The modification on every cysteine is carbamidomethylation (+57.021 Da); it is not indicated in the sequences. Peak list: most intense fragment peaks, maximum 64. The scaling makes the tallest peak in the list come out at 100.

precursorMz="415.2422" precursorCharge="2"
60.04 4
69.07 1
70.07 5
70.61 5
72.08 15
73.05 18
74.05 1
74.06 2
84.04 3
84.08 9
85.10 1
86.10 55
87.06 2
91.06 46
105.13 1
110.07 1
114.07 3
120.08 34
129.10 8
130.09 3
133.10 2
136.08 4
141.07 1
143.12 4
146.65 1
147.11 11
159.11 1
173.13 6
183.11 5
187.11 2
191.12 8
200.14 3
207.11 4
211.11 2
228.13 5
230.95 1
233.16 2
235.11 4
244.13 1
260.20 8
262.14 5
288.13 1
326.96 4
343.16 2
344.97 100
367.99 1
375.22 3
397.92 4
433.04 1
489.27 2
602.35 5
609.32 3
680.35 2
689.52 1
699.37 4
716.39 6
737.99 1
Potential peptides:
1. LNLNDLK (confidence 0.99)
PTMs: none | Mass error: -0.8 ppm | Intensity explained: 29% | Observed mass: 828.470 Da
Peak labels: {"147.11": "y1", "260.20": "y2", "375.22": "y3", "489.27": "y4", "602.35": "y5", "716.39": "y6", "228.13": "b2", "129.10": "y1-H2O", "130.09": "y1-NH3", "699.37": "y6-NH3", "211.11": "b2-NH3", "200.14": "a2", "343.16": "internal LND", "84.08": "imm. K-NH3", "86.10": "imm. L/I", "87.06": "imm. N"}

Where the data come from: Species: Flavobacterium johnsoniae. Cells cross-linked with DSSO, lysed in DDM, anti-GFP agarose pull-down, short SDS-PAGE stacking, in-gel trypsin digest; nanoLC C18 50 cm, Q Exactive Plus, data-dependent top-10 HCD, label-free quantification. Recorded for this sample: strain: CJ1827 (streptomycin-resistant derivative of ATCC 17061); material: cell lysate; medium: Casitone Yeast Extract (CYE); extract: anti-GFP co-immunoprecipitation after DSSO cross-linking. Peptides were generated by digestion with trypsin. Instrument | Q Exactive Plus. The peak lists were processed by MaxQuant, which moves fragments of known charge to their 1+ m/z.